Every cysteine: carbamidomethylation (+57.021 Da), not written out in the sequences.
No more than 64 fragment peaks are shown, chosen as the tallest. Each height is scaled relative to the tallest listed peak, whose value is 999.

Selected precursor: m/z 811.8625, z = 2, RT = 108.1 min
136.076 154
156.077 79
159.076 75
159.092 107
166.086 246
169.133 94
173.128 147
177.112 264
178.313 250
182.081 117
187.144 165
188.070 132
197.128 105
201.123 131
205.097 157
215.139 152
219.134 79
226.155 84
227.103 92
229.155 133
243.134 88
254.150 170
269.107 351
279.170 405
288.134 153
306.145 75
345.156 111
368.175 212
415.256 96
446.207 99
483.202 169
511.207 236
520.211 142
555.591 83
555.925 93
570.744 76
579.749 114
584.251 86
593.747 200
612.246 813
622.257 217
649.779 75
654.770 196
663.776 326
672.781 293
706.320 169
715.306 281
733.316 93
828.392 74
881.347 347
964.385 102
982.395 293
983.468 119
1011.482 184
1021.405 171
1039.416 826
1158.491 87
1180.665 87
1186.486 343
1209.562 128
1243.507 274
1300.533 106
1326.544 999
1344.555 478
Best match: MHVDEPGDTGFGTIF
Match probability: 99%
Runners-up: -
Chemical formula: C72H103N17O24S | Theoretical neutral mass: 1621.7083 Da | Mass error: +1.3 ppm | Intensity explained: 69% | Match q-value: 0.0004 | Source protein: Sortilin (SORT1, Q99523) | Position in protein: 363-377 | Species: Homo sapiens | Precursor neutral mass: 1621.710 Da | Stretches of unproven order: M1-H2, P6-D8
Annotated peaks:
| m/z | ion |
|---|---|
| 159.076 | int TG |
| 166.086 | y1 |
| 187.144 | int TI-28 |
| 197.128 | int TI-18 |
| 205.097 | int GF |
| 215.139 | int TI |
| 227.103 | int EP |
| 269.107 | b2 |
| 279.170 | y2 |
| 288.134 | int TGF-18 |
| 306.145 | int TGF |
| 368.175 | b3 |
| 483.202 | b4 |
| 511.207 | b10-18^2+ |
| 520.211 | b10^2+ |
| 584.251 | a5 |
| 593.747 | b11^2+ |
| 612.246 | b5 |
| 622.257 | b12^2+ |
| 663.776 | b13-18^2+ |
| 672.781 | b13^2+ |
| 881.347 | b8 |
| 964.385 | b9-18 |
| 982.395 | b9 |
| 1011.482 | y10 |
| 1021.405 | b10-18 |
| 1039.416 | b10 |
| 1158.491 | a11 |
| 1186.486 | b11 |
| 1243.507 | b12 |
| 1326.544 | b13-18 |
| 1344.555 | b13 |

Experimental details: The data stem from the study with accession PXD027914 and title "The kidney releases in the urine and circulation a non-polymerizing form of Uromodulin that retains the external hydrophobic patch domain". Taxonomy: Homo sapiens. Experimental condition: method: Orbitrap Fusion Lumos, chymotrypsin digest, EThcD. The enzyme used for digestion was chymotrypsin. Peptide fragmentation: HCD.